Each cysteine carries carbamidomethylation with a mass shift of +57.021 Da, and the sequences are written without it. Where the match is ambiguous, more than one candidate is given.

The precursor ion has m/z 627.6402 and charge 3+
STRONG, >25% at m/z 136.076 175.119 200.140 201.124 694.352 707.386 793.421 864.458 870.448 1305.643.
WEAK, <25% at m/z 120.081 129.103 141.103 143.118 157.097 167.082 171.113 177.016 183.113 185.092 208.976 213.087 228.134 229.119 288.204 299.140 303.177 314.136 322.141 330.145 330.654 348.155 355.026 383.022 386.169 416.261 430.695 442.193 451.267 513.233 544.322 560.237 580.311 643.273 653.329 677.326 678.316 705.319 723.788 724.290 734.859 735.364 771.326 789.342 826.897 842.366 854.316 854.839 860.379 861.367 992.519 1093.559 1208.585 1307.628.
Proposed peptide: N(+0.98)IPSYPDTQAVNEYLR - 0.98
PTMs: deamidation on N1
Theoretical neutral mass: 1879.8952 Da
Backbone bonds with an ion: 13 of 15
Protein's organism: Homo sapiens
Precursor neutral mass: 1879.899 Da
Order not fixed by the main ion series: N1-I2, P3-S4
Peak labels: 175.119 (y1); 288.204 (y2); 451.267 (y3); 580.311 (y4); 694.352 (y5); 793.421 (y6); 864.458 (y7); 992.519 (y8); 1093.559 (y9); 1208.585 (y10); 1305.643 (y11); 653.329 (y11^2); 734.859 (y12^2); 826.897 (y14^2); 229.119 (b2); 677.326 (y5-17); 771.326 (b7-17); 201.124 (a2); 143.118 (internal-AV-28); 157.097 (internal-PS-28); 167.082 (internal-PS-18); 171.113 (internal-AV); 185.092 (internal-PS); 213.087 (internal-PD); 314.136 (internal-PDT); 330.145 (internal-PSY-18); 348.155 (internal-PSY); 442.193 (internal-PDTQ); 513.233 (internal-PDTQA); 560.237 (internal-PSYPD); 136.076 (imm. Y); 735.364 (y12^2 M+1)

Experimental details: Source species: Homo sapiens. The peptides come from proteins digested with trypsin. Acquired with HCD fragmentation.